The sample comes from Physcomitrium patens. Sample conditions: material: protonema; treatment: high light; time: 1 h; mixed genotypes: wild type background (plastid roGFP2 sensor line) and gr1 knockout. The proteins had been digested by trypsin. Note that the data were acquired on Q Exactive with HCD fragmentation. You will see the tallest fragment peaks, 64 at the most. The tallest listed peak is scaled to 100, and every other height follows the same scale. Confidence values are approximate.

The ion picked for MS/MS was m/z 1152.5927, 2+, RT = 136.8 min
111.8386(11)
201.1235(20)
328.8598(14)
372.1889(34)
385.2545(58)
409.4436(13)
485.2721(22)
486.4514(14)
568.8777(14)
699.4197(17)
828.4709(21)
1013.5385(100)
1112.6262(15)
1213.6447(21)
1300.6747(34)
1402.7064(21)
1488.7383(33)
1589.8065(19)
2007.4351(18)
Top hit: SLGNIETTSTSTVGQESNLPLR 0.99
Formula: C95H162N28O38
Theoretical neutral mass: 2303.1605 Da
Share of listed intensity explained: 79%
Bond coverage: 12 of 21
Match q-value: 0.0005
Protein: Hydroperoxide lyase (hpl, Q8L6G1)
Order taken from the database: S1-L2, G3-N4, E6-T7, S9-T10, G14-Q15, S17-L19, P20-R22
Ion assignments: 201.12 b2+, 372.19 b4+, 385.25 y3+, 485.27 b5+, 699.42 y6+, 828.47 y7+, 1013.54 y9+, 1112.63 y10+, 1213.64 y11+, 1300.67 y12+, 1488.74 y14+, 1589.81 y15+